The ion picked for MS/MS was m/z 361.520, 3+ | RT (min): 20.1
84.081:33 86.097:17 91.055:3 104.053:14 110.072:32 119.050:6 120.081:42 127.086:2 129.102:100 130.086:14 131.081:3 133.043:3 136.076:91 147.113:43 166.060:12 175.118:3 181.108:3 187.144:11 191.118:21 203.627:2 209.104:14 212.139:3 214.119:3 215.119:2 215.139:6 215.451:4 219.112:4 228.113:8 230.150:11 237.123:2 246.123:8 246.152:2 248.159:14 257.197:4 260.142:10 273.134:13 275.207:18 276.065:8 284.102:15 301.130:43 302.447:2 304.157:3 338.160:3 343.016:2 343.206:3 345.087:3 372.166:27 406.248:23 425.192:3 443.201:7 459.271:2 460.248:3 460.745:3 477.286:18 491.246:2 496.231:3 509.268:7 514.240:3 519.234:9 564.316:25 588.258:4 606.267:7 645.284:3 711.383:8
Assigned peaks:
y1: 147.113
y2: 275.207
y3: 406.248
y3^2: 203.627
y4: 477.286
y5: 564.316
y6: 711.383
y8^2: 460.248
b2: 301.130
b3: 372.166
b4: 519.234
b5: 606.267
y1-H2O: 129.102
y1-NH3: 130.086
y2-H2O: 257.197
y4-H2O: 459.271
b5-H2O: 588.258
a2: 273.134
int. HA-CO: 181.108
int. AF-CO: 191.118
int. HA: 209.104
int. AF: 219.112
int. MK: 260.142
int. HAFS: 443.201
immonium K-NH3: 84.081
immonium M: 104.053
immonium H: 110.072
immonium F: 120.081
immonium Y: 136.076
Candidate: YHAFSAMKK
Posterior probability: 0.99
PTMs: none; Formula: C50H75N13O12S; Share of listed intensity explained: 77%; Backbone bonds with an ion: 8 of 8; Protein match: Plasma protease C1 inhibitor (SERPING1, P05155); Specificity: one end was not made by the enzyme

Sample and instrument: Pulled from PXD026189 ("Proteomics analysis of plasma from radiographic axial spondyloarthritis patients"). Species sampled: Homo sapiens. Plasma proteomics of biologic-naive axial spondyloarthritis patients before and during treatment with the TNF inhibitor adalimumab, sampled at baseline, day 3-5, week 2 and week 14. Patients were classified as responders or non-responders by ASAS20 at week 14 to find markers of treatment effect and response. Experimental condition: material: depleted plasma; treatment: adalimumab; clinical group: axial spondyloarthritis, responder. The protein sample was treated with trypsin for digestion. Which instrument? Q Exactive HF.